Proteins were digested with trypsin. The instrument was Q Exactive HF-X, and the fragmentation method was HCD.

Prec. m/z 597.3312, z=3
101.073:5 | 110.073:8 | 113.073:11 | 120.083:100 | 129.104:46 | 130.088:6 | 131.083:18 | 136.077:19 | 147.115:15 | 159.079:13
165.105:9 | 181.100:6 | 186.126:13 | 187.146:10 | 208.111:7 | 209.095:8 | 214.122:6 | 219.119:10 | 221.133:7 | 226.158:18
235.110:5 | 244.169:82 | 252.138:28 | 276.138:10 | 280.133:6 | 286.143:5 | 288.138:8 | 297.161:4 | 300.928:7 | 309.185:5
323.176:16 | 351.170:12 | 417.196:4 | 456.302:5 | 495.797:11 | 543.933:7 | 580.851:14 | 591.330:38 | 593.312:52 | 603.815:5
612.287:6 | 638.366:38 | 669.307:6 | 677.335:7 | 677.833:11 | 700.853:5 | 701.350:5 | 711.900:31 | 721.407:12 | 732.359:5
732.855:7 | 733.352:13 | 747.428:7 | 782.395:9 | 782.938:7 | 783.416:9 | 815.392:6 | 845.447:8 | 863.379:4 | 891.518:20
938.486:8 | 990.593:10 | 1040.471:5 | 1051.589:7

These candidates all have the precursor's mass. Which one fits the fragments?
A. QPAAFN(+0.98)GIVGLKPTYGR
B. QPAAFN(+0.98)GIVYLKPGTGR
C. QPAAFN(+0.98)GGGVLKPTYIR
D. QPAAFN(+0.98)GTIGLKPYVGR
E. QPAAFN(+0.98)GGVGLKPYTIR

Candidate A: QPAAFN(+0.98)GIVGLKPTYGR. Looking at matched b and y ions, we get 10 for A, 8 for B, 5 for C, 6 for D and 6 for E.

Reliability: high
Assigned peaks: 101.073: a1 | 120.083: Imm-F | 136.077: Imm-Y | 208.111: b2-H2O | 209.095: b2-NH3 | 226.158: int KP | 280.133: b3-NH3 | 286.143: int N(+0.98)GI | 297.161: b3 | 351.170: b4-NH3 | 495.797: y9++ | 580.851: y11++ | 591.330: p-H2O+++ | 593.312: y5 | 612.287: b6-H2O | 638.366: y12++ | 669.307: b7-H2O | 711.900: y13++ | 721.407: y6 | 782.395: b8-H2O | 782.938: y15++ | 891.518: y8 | 938.486: b10-H2O | 990.593: y9